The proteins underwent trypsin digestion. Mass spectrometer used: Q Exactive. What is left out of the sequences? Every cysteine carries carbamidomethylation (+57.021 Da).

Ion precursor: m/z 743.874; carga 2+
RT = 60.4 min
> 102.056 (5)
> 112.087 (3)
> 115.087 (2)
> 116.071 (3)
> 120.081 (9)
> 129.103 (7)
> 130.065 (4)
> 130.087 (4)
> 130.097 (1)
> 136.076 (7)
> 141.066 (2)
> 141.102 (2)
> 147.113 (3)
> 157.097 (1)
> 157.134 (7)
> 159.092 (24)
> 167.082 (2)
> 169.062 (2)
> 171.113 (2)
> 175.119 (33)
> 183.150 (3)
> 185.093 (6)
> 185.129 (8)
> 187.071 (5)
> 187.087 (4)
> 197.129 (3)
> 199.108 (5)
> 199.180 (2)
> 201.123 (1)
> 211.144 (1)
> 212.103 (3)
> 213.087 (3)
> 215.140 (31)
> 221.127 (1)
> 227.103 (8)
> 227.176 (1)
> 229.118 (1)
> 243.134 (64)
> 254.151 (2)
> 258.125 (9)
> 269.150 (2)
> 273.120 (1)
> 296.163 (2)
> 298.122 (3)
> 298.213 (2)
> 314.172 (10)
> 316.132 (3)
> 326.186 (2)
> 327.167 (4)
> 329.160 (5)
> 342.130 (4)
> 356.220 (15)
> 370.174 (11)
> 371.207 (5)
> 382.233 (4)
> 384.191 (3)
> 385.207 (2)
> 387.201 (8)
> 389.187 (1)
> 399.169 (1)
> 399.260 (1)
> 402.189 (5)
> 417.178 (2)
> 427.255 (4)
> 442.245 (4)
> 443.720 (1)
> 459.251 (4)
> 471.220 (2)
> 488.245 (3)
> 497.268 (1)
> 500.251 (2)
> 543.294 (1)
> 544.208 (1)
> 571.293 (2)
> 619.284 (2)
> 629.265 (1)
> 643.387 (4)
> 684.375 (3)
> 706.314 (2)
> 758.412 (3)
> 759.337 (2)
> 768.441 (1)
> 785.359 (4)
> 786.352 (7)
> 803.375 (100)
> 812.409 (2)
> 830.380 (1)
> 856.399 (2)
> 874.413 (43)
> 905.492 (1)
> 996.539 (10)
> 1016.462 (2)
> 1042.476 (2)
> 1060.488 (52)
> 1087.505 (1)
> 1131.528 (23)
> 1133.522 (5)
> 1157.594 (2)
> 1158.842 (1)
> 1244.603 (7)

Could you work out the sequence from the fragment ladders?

Charge 2+ and m/z 743.874 put the neutral mass of the precursor at 1485.733 Da.

The y series is read from the C-terminus and starts from water plus a proton (19.018):
y1 175.119: +156.101 = R
y3 387.201: +212.082 = perhaps D + P (order unknown)
y4 488.245: +101.044 = T
y5 619.284: +131.039 = M
y6 706.314: +87.030 = S
y7 803.375: +97.061 = P
y8 874.413: +71.038 = A
y9 1060.488: +186.075 = W
y10 1131.528: +71.040 = A
y11 1244.603: +113.075 = L/I
MH+ exceeds the last y ion by 242.14, corresponding to perhaps E + L/I, or K + N (order unknown)

The b ions, taken from the N-terminus, build up from a proton (1.007):
b2 243.134: +242.127 = perhaps E + L/I, or K + N (order unknown)
b3 356.220: +113.086 = L/I
b4 427.255: +71.035 = A
b6 684.375: +257.120 = perhaps A + W, or E + K, or E + Q (order unknown)

Sequence with mass gaps: [242.127]LAWAPSMT[212.082]R. Any L could be I.

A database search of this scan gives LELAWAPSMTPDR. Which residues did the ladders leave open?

242.127 = LE (calculated 242.127)
212.082 = PD (calculated 212.080)
The whole peptide comes to 1485.729 Da, against 1485.733 measured.

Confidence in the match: 99%
Fragment matches: 175.119 = y1; 387.201 = y3; 488.245 = y4; 619.284 = y5; 706.314 = y6; 803.375 = y7; 402.189 = y7^2+; 874.413 = y8; 1060.488 = y9; 1131.528 = y10; 1244.603 = y11; 243.134 = b2; 356.220 = b3; 427.255 = b4; 684.375 = b6; 273.120 = y2-17; 370.174 = y3-17; 471.220 = y4-17; 785.359 = y7-18; 786.352 = y7-17; 856.399 = y8-18; 1042.476 = y9-18; 215.140 = a2; 399.260 = a4; 157.097 = int(PS-28); 157.134 = int(LA-28); 167.082 = int(PS-18); 171.113 = int(TP-28); 185.093 = int(PS); 185.129 = int(LA); 199.108 = int(TP); 213.087 = int(PD); 258.125 = int(AW); 296.163 = int(ELA-18); 298.122 = int(PSM-18); 314.172 = int(ELA); 316.132 = int(PSM); 329.160 = int(AWA); 371.207 = int(LAW); 417.178 = int(PSMT); 442.245 = int(LAWA); 500.251 = int(ELAW); 629.265 = int(PSMTPD); 102.056 = immonium E; 112.087 = immonium R-17; 159.092 = immonium W